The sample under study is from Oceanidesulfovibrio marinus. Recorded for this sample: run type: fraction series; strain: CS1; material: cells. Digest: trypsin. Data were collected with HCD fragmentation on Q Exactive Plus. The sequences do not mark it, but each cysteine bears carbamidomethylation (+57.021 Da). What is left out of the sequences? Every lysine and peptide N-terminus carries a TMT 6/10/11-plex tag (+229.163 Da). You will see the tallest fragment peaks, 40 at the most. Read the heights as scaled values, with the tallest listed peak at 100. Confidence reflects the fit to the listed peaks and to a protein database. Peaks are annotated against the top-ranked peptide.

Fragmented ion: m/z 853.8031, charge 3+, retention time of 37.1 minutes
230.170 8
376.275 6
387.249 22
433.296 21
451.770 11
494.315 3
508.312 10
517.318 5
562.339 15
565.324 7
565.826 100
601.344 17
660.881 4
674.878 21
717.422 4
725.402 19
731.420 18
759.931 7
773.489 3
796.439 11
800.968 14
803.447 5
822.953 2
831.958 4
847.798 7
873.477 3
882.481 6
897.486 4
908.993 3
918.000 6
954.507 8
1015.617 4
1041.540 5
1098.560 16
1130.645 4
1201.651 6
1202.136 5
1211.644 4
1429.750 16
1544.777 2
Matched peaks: y1 +K 376.275, y2 +G 433.296, y3 +E 562.339, y4 +Y 725.402, y5 +A 796.439, y6 +T 897.486, y7 +G 954.507, y8 +S 1041.540, y9 +G 1098.560, y10 +L 1211.644, y12 +AF 1429.750, y13 +N[Deamidated] 1544.777, b3 +AKD 773.489, b3++ 387.249, b4++ +E 451.770, b5 +I 1015.617, b5++ 508.312, b6 +N[Deamidated] 1130.645, b6++ 565.826, b7++ +A 601.344, b8++ +F 674.878, b9++ +L 731.420, b10++ +G 759.931, b11++ +S 803.447, b12++ +G 831.958, b13++ +T 882.481, b14++ +A 918.000, b12-H2O++ 822.953, b13-H2O++ 873.477, b14-H2O++ 908.993, precursor-H2O+++ 847.798, tag ion 230.170
Interpretation: AKDEIN[Deamidated]AFLGSGTAYEGK
Conf.: 0.98
Next best: none
Modified residues: deamidation on N6
Elemental formula: C106[13C]12H186N23[15N]3O36
Theoretical neutral mass: 2558.3837 Da
Mass error: +1.5 ppm
Explained intensity: 89%
Cleavages seen: 15 of 17
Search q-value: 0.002
From protein: Polymer-forming cytoskeletal protein (DQK91_04625, A0A6P1ZJQ1)
Location: 2-19
Measured neutral mass: 2558.387 Da
Order not shown by the fragments: A1-D3